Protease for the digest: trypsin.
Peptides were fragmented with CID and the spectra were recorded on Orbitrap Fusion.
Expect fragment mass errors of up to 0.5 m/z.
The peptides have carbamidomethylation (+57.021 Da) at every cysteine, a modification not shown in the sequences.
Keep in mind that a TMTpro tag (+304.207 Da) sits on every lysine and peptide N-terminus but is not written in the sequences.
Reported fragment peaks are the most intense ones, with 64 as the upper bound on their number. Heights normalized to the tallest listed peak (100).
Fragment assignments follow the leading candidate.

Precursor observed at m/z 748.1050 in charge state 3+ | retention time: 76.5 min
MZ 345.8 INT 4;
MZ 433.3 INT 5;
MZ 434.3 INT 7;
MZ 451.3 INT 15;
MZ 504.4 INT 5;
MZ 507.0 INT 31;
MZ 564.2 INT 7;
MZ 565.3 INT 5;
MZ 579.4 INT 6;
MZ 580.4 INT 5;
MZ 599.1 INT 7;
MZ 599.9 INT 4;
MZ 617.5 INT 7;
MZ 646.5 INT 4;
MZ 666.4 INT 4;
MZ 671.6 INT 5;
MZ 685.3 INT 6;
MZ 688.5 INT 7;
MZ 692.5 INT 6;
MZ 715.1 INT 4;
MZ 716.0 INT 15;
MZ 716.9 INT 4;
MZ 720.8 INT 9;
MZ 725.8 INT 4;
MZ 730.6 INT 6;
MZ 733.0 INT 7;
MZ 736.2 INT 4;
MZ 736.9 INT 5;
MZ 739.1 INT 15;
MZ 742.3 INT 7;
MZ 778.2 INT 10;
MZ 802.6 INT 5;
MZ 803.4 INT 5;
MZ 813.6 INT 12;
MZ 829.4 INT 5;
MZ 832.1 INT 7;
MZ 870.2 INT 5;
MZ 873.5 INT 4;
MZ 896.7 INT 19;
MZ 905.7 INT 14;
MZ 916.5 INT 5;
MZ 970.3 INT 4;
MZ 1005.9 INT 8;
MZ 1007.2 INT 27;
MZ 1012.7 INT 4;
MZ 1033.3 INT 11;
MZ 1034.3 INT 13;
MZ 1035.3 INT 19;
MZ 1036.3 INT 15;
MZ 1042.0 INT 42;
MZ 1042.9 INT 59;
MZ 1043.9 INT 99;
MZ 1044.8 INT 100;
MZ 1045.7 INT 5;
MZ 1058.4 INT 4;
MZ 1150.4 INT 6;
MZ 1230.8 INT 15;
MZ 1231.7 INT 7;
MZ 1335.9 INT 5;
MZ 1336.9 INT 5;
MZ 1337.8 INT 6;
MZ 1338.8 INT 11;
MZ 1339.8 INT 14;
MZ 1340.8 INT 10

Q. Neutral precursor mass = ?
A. A neutral mass of 2241.293 Da follows from (m/z − 1.00728) × 3.

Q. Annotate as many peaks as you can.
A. 434.3 (y1-NH3), 451.3 (y1), 504.4 (b2), 507.0 (y3++), 617.5 (b3), 688.5 (b4), 720.8 (y7++), 778.2 (y8++), 802.6 (b5), 813.6 (y9++), 832.1 (b10++), 870.2 (y10++), 873.5 (b6), 896.7 (b11++ or y11-H2O++), 905.7 (y11++), 1012.7 (y3), 1230.8 (b9), 1231.7 (b9 isotope)

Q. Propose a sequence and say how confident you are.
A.
- QALANANQDKEK (confident)

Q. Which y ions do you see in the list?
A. y1, y3, y7, y8, y9, y10 and y11.

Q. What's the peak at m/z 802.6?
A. m/z 802.6: b5, the first 5 residues (QALAN), charge 1+.

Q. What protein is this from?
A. Bridge-like lipid transfer protein family member 3A (BLTP3A, Q6BDS2), residues 1415 to 1426.

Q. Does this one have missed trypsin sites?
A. Missed cleavages: 1; C-terminal to K10.